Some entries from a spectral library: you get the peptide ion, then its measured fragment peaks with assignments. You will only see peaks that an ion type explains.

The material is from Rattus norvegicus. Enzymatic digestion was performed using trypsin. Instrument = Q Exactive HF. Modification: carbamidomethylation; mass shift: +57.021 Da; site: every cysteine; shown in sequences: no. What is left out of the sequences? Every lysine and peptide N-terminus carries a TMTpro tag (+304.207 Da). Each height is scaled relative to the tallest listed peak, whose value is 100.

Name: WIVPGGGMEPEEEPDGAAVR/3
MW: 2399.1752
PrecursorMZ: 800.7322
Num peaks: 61
155.081 3 internal PG
161.074 2 internal GM-CO
175.119 9 y1
189.069 1 internal GM
199.108 11 internal EP-CO
209.092 2 internal EP-H2O
212.103 4 internal PGG
213.087 1 internal PD
227.103 13 internal EP
241.082 3 internal EE-H2O
259.092 4 internal EE
261.090 2 internal ME
269.124 19 internal PGGG
270.109 1 internal PDG
274.187 2 y2
305.214 4 cleaved tag
338.134 2 internal EPE-H2O
341.145 1 internal PDGA
345.224 3 y3
356.145 9 internal EPE
388.135 1 internal EEE
400.165 6 internal PGGGM
412.183 2 internal PDGAA
416.262 1 y4
456.257 1 y5-NH3
463.299 6 a1
473.283 34 y5
485.188 8 internal EPEE
491.294 31 b1
511.251 2 internal PDGAAV
529.207 14 internal PGGGME
571.282 1 y6-NH3
576.383 6 a2
588.310 4 y6
604.378 57 b2
667.351 1 y7-H2O
668.336 2 y7-NH3
675.451 8 a3
685.363 61 y7
703.446 100 b3
796.393 3 y8-H2O
814.405 19 y8
857.521 2 b5
914.541 3 b6
925.436 4 y9-H2O
943.447 24 y9
943.572 1 a7
971.563 22 b7
1054.479 5 y10-H2O
1072.490 14 y10
1074.609 2 a8
1102.604 5 b8
1151.529 6 y11-H2O
1169.543 94 y11
1203.652 2 a9
1231.647 9 b9
1280.576 4 y12-H2O
1298.586 7 y12
1600.691 2 y16
1679.731 1 y17-H2O
1697.741 5 y17
Match probability: 99%

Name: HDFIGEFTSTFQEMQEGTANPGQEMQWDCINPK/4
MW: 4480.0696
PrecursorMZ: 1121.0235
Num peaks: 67
120.081 4 immonium F
159.091 6 immonium W
258.108 5 internal QE
260.106 4 internal MQ
276.064 3 internal DC
276.134 2 internal FQ
283.140 8 internal ANP
302.113 1 internal WD
305.214 3 cleaved tag
315.130 2 internal QEG
371.137 4 internal QEM-H2O
384.187 1 internal TANP
388.166 2 internal CIN
389.148 5 internal QEM
405.176 2 internal FQE
412.182 10 internal PGQE
430.172 2 internal QWD
442.273 4 b1
451.320 19 y1
462.144 3 internal WDC
543.223 4 internal PGQEM
548.372 100 y2
557.300 9 b2
644.406 3 y3-H2O
645.388 4 y3-NH3
662.416 36 y3
671.282 11 internal PGQEMQ
676.373 3 a3
704.368 13 b3
775.500 7 y4
789.457 3 a4
817.453 18 b4
874.473 7 b5
935.529 6 y5
975.522 3 a6
1003.516 26 b6
1050.557 8 y6
1150.585 18 b7
1233.622 11 b8-H2O
1236.636 5 y7
1251.633 15 b8
1320.655 7 b9-H2O
1338.666 4 b9
1364.700 2 y8
1421.703 18 b10-H2O
1439.713 4 b10
1558.787 2 a11
1568.771 8 b11-H2O
1586.782 4 b11
1696.827 2 b12-H2O
1714.839 11 b12
1815.886 1 a13
1825.866 4 b13-H2O
1843.881 23 b13
1889.887 3 y13-NH3
1906.911 7 y13
1974.923 5 b14
2084.969 1 b15-H2O
2102.975 4 b15
2214.010 2 b16-H2O
2232.023 6 b16
2289.048 2 b17
2372.080 4 b18-H2O
2390.095 1 b18
2443.122 2 b19-H2O
2557.155 3 b20-H2O
2575.173 4 b20
Match probability: 99%